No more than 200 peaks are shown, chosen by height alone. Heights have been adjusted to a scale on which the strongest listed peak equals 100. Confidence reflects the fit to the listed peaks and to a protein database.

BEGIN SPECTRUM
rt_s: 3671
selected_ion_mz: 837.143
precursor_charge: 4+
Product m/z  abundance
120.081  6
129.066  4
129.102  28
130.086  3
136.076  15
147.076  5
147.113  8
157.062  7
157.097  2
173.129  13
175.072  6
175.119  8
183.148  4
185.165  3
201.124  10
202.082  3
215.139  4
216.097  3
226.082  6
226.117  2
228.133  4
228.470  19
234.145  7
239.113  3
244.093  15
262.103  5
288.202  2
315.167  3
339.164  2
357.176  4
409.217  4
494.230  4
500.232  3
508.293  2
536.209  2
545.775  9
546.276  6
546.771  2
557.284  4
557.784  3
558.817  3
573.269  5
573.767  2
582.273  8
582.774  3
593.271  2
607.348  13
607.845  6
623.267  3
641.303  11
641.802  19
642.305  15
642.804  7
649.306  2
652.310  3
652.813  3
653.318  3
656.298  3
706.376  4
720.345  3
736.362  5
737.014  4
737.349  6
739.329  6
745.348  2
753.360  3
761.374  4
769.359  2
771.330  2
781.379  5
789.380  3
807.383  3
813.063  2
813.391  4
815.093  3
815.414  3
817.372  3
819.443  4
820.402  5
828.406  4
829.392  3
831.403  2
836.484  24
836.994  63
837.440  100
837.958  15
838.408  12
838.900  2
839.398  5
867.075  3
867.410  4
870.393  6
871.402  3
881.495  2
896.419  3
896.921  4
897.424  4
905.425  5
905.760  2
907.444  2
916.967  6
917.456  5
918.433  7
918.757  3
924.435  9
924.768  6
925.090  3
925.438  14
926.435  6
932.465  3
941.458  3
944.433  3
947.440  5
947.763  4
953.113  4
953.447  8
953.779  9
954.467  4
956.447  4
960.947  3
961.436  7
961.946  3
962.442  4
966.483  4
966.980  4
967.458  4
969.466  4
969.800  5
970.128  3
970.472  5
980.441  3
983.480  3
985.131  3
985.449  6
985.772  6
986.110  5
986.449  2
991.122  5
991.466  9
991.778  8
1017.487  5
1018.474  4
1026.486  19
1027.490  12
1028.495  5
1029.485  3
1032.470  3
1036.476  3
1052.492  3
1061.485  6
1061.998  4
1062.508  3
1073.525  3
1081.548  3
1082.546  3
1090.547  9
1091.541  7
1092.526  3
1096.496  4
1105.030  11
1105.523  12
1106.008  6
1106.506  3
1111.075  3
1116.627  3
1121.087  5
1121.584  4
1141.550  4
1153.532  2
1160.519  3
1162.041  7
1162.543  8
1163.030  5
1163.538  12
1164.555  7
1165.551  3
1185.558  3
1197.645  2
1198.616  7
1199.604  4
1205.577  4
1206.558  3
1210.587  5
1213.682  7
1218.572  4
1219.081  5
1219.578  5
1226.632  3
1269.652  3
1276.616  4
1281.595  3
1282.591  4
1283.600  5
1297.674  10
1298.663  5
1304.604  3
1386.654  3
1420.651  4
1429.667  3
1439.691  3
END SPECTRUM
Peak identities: 175.12 (y1), 409.22 (y3), 652.31 (y5), 739.33 (y6), 925.44 (y8), 1026.49 (y9), 1163.54 (y10), 582.27 (y10^2), 1276.62 (y11), 1439.69 (y12), 720.35 (y12^2), 969.47 (y16^2), 1105.03 (y19^2), 737.01 (y19^3), 1162.04 (y20^2), 1218.57 (y21^2), 867.08 (y22^3), 953.11 (y25^3), 991.12 (y26^3), 175.07 (b2), 262.10 (b3), 1160.52 (b21^2), 820.40 (y7-H2O), 573.27 (y10-H2O^2), 960.95 (y16-NH3^2), 1096.50 (y19-NH3^2), 1153.53 (y20-NH3^2), 1420.65 (y25-NH3^2), 157.06 (b2-H2O), 244.09 (b3-H2O), 357.18 (b4-H2O), 147.08 (a2), 315.17 (SLN internal), 642.31 (PMYIH internal), 120.08 (immonium F), 136.08 (immonium Y), 573.77 (y10-H2O^2 iso1), 582.77 (y10^2 iso1), 737.35 (y19^3 iso1), 867.41 (y22^3 iso1), 926.44 (y8 iso1), 953.45 (y25^3 iso1), 953.78 (y25^3 iso2), 1027.49 (y9 iso1), 1028.50 (y9 iso2), 1105.52 (y19^2 iso1), 1162.54 (y20^2 iso1), 1219.08 (y21^2 iso1), 1219.58 (y21^2 iso2)
Ranked matches:
* SSSLNSGNYLNPACRNPMYIHTSVSQDFSR | 99%
Bond coverage: 18 of 29
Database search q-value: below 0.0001
From protein: Sex comb on midleg-like protein 2 (SCML2, Q9UQR0)
Position in protein: 546-575
Order not fixed by the main ion series: S6-N8, P12-C14, R15-M18, S23-V24, Q26-D27, F28-S29

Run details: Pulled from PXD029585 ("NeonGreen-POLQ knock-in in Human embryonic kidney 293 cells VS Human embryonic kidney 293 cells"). In terms of species, the sample is from Homo sapiens. Sample details: strain: HEK-293T; material: nuclear extract; extract: mNeonGreen-Trap immunoprecipitation. The enzyme used for digestion was trypsin. Mass spectrometer: Orbitrap Exploris 480. Fragmentation method: HCD.